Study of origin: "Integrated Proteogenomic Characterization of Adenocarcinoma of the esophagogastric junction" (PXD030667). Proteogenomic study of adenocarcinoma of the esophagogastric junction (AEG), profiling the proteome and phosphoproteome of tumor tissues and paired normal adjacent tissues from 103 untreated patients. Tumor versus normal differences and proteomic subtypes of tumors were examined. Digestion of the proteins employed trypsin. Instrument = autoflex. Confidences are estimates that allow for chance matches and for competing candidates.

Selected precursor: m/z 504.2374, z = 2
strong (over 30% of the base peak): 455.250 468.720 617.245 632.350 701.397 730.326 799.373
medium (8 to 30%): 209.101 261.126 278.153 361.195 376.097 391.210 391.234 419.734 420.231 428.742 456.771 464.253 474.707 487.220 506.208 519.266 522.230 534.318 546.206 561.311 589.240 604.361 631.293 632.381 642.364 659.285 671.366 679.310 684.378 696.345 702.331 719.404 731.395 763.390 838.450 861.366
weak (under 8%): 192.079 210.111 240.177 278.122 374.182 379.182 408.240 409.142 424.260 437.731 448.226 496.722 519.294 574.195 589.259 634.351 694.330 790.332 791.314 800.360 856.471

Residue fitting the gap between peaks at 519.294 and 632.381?
The residue matching the gap of 113.087 is leucine or isoleucine (L/I), residue mass 113.084.

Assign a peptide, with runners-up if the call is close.
AHS[Phospho]IQIMK, near certain, 99%

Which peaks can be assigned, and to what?
y2+ at 278.153, y3+ at 391.234, y4+ at 519.294, y5+ at 632.381, y6+ at 799.373, y7++ at 468.720, b2+ at 209.101, b3+ at 376.097, b5+ at 617.245, b6+ at 730.326, b7+ at 861.366, y2-NH3+ at 261.126, y6-H3PO4+ at 701.397, y7-H3PO4+ at 838.450, y7-H3PO4++ at 419.734, b3-H3PO4+ at 278.122, b4-H3PO4+ at 391.210, b5-H3PO4+ at 519.266, b6-H3PO4+ at 632.350, b7-H3PO4+ at 763.390, a6+ at 702.331, prec-H3PO4++ at 455.250, internal S[Phospho]IQI at 522.230, internal HS[Phospho]IQ at 546.206

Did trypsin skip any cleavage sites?
No, none.